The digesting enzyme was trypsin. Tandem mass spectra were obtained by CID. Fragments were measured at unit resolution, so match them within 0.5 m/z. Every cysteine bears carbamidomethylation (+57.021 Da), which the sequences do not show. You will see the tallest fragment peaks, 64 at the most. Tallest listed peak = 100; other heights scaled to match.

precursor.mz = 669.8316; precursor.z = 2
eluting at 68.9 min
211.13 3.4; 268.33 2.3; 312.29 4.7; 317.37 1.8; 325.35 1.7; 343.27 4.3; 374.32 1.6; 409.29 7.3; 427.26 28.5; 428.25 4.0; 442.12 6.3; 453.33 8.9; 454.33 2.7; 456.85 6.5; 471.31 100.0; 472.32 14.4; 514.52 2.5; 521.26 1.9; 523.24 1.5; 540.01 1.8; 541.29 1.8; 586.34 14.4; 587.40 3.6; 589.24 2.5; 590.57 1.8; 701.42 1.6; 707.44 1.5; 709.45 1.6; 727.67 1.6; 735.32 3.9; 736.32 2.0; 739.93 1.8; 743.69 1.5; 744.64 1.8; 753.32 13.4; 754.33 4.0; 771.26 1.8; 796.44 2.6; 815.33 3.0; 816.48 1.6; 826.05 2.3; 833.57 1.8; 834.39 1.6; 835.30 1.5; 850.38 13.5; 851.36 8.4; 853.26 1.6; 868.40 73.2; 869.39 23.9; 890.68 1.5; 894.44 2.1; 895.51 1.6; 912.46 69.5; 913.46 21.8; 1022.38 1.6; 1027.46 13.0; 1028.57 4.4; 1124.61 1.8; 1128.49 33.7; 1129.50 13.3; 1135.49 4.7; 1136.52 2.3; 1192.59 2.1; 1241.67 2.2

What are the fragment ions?
211.13	b2
312.29	b3
409.29	b4-H2O
427.26	b4
428.25	b4+i
453.33	y5-H2O
456.85	y9²⁺
471.31	y5
472.32	y5+i
514.52	y10²⁺
586.34	y6
587.40	y6+i
735.32	b7-H2O
753.32	b7
754.33	b7+i
815.33	y8
816.48	y8+i
850.38	b8-H2O
868.40	b8
869.39	b8+i
894.44	y9-H2O
912.46	y9
913.46	y9+i
1027.46	y10
1028.57	y10+i
1128.49	y11
1129.50	y11+i
1135.49	b11
1136.52	b11+i
1192.59	b12
1241.67	y12

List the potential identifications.
- PLTDPNDDPGLGK	0.99

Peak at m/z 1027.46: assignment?
m/z 1027.46, ion y10, the last 10 residues (DPNDDPGLGK), charge 1+.

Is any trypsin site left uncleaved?
It has none.

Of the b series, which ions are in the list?
b2, b3, b4, b7, b8, b11 and b12.

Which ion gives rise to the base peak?
Ion y5 is the peak at m/z 471.31: the last 5 residues (PGLGK), charge 1+.